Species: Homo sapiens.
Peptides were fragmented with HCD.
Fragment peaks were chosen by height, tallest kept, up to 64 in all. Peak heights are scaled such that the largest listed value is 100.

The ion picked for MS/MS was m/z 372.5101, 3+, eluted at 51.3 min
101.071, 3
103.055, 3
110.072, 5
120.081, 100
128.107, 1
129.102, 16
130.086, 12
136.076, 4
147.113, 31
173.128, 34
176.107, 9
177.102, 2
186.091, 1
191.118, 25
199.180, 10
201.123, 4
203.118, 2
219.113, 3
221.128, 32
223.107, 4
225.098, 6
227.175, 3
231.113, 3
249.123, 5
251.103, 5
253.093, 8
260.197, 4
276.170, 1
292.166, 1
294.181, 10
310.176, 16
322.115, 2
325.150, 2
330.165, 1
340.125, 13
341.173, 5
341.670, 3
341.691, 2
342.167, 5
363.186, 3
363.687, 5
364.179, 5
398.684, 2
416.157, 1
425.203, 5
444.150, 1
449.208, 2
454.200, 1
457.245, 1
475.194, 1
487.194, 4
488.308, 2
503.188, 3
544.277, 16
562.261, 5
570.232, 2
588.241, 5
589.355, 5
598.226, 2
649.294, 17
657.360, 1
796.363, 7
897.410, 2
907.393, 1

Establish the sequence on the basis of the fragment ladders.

A precursor at m/z 372.5101 with charge 3+ means a neutral mass of 1114.508 Da.

Series: y; read from: C-terminus; start: water plus a proton (19.018):
y1 147.113: +128.095 = K
y2 310.176: +163.063 = Y
y3 425.203: +115.027 = D
y4 562.261: +137.058 = H
y5 649.294: +87.033 = S
y6 796.363: +147.069 = F
y7 897.410: +101.047 = T
Remainder from the last y ion to MH+: 218.11 = possibly A + F

What the steps support is <218.11>TFSHDYK; they leave the rest open.

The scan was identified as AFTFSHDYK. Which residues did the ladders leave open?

218.11 Da is AF, whose residues add up to 218.106.
The peptide's calculated mass is 1114.508 Da.

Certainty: almost certain
Matched peaks: immonium H 110.072, immonium F 120.081, y1-H2O 129.102, y1-NH3 130.086, immonium Y 136.076, y1 147.113, a2 191.118, b2 219.113, FT-CO internal 221.128, SH internal 225.098, FT-H2O internal 231.113, FT internal 249.123, HD internal 253.093, a3 292.166, y2 310.176, SHD-H2O internal 322.115, y5^2 325.150, SHD internal 340.125, y6^2 398.684, HDY internal 416.157, y3 425.203, y7^2 449.208, FSHD internal 487.194, SHDY internal 503.188, y4 562.261, y5 649.294, y6 796.363, y7 897.410